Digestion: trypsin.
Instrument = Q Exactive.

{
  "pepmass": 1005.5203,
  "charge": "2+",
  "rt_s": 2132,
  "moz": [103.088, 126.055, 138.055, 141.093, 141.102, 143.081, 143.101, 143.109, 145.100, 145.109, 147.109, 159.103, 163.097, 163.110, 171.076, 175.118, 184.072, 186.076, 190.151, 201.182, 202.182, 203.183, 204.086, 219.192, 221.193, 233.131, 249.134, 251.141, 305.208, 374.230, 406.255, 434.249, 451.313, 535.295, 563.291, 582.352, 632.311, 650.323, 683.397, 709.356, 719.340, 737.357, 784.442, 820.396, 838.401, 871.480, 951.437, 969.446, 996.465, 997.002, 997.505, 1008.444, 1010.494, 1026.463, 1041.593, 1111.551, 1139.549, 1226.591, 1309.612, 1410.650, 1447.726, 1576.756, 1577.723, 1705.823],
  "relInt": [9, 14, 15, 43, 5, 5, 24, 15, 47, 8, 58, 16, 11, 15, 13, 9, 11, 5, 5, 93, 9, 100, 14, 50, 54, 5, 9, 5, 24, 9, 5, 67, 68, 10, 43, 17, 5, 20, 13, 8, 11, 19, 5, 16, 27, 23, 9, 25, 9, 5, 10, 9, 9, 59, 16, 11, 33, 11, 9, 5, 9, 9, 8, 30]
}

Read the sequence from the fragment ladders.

For precursor m/z 1005.5203 and charge 2+: neutral mass 2009.026 Da.

y series | from C-terminus | start H2O + H+ (19.018):
y1 451.313: +432.295 = K(+304.21)
y2 582.352: +131.039 = M
y3 683.397: +101.045 = T
y4 784.442: +101.045 = T
y5 871.480: +87.038 = S
y7 1041.593: +170.113 = possibly A + V, or G + L/I (order not shown)
y(n) 1447.726: +406.133 = an unassigned stretch
y(n) 1576.756: +129.030 = E
End of the y ladder to MH+: 433.28 = E with the terminal +304.21

b-ion ladder, read starting at the N-terminus, from a single proton (1.007):
b1 434.249: +433.242 = E with the terminal +304.21
b2 563.291: +129.042 = E
b3 650.323: +87.032 = S
b4 737.357: +87.034 = S
b5 838.401: +101.044 = T
b6 969.446: +131.045 = M
b7 1026.463: +57.017 = G
b8 1139.549: +113.086 = L/I
b9 1226.591: +87.042 = S

The match is the peptide (+304.21)-EESSTMGISTTMK(+304.21). Its calculated mass is 2009.027 Da. Caveat: nothing in these steps tells L from I.

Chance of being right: 0.99
Matched peaks: y1 (451.313), y2 (582.352), y3 (683.397), y4 (784.442), y5 (871.480), y7 (1041.593), y11 (1447.726), y12 (1576.756), b1 (434.249), b2 (563.291), b3 (650.323), b4 (737.357), b5 (838.401), b6 (969.446), b7 (1026.463), b8 (1139.549), b9 (1226.591), b3-H2O (632.311), b4-H2O (719.340), b5-H2O (820.396), b6-H2O (951.437), b7-H2O (1008.444), b10-H2O (1309.612), b11-H2O (1410.650), a1 (406.255), a2 (535.295), a4 (709.356), a8 (1111.551), prec-NH3++ (997.002), intact tag (305.208), prec-NH3++ iso1 (997.505)